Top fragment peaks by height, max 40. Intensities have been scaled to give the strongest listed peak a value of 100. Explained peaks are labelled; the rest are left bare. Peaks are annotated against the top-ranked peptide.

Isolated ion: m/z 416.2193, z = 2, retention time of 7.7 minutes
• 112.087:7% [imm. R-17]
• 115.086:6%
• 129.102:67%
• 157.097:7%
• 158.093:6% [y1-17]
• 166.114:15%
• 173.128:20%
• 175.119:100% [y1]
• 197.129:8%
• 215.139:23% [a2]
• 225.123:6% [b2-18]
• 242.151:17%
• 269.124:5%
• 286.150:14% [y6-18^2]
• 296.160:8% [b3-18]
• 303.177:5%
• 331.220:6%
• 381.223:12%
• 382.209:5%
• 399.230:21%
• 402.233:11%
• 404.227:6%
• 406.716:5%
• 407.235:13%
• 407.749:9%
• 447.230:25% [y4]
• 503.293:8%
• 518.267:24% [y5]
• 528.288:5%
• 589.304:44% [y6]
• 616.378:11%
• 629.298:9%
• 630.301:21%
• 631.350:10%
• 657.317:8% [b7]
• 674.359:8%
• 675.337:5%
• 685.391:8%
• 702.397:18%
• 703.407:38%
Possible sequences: {"EIAAGQSR": "95%"}
Chemical formula: C33H58N12O13
Calculated monoisotopic mass: 830.4246 Da
Explained intensity: 41%
Bonds covered: 4 of 7
Neutral mass: 830.424 Da
Order not shown by the fragments: E1-I2, G5-S7

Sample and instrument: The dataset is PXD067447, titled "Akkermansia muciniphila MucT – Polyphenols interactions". Origin (species): Akkermansia muciniphila ATCC BAA-835. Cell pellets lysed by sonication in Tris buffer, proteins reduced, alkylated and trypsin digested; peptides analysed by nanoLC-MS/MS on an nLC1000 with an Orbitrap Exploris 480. Protein digestion was performed with trypsin. Fragmentation was carried out by HCD, with Orbitrap Exploris 480 as the instrument.